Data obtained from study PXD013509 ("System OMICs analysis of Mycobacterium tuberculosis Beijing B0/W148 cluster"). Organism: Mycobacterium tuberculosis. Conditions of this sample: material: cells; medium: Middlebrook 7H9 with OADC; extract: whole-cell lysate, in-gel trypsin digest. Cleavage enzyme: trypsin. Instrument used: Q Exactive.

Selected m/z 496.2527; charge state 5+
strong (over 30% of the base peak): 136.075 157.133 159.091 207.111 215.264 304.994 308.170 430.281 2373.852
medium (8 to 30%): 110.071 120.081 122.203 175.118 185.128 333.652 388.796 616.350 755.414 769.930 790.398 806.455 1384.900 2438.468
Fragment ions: 175.12 (y1 +R); 430.28 (y4 +ALA); 616.35 (y5 +W); 308.17 (b3 +AVH); 110.07 (H immonium); 159.09 (W immonium)
Proposed peptide: AVHLKDDGMHGSDVIQTGWALAR (0.60)